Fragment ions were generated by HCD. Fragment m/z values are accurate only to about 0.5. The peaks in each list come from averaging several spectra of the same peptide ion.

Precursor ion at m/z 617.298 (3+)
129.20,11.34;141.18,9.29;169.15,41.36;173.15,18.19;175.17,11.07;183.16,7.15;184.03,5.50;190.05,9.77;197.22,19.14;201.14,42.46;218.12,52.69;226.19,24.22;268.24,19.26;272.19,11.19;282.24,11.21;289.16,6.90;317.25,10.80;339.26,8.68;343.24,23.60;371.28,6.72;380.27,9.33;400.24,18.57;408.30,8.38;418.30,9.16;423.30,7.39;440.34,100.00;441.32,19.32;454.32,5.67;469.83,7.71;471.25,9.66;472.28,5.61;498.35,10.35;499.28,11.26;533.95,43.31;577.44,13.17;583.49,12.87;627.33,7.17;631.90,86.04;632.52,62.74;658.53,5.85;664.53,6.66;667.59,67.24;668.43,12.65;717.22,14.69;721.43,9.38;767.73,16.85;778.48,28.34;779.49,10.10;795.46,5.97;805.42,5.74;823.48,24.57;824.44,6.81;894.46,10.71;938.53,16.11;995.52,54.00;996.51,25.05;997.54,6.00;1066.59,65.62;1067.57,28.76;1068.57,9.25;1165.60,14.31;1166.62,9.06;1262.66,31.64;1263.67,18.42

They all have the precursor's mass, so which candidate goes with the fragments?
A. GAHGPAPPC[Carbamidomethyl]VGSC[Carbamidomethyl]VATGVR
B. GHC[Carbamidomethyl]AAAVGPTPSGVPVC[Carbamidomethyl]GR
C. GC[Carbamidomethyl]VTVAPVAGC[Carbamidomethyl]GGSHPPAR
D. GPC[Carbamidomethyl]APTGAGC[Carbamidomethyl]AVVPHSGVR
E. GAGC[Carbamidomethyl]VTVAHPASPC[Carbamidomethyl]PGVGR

Candidate C.

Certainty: 99%
Assigned peaks: y1 (175.17), y3 (343.24), y4 (440.34), y5 (577.44), y6 (664.53), y7 (721.43), y8 (778.48), y9 (938.53), y9++ (469.83), y10 (995.52), y10++ (498.35), y11 (1066.59), y11++ (533.95), y12 (1165.60), y12++ (583.49), y13 (1262.66), y13++ (631.90), y14++ (667.59), y15++ (717.22), y16++ (767.73), b2 (218.12), b3 (317.25), b4 (418.30), y4-NH3 (423.30), y14-H2O++ (658.53), b4-H2O (400.24), b5-H2O (499.28), a2 (190.05), y4 isotope (441.32), y8 isotope (779.49), y10 isotope (996.51), y11 isotope (1067.57), y12 isotope (1166.62), y13 isotope (1263.67)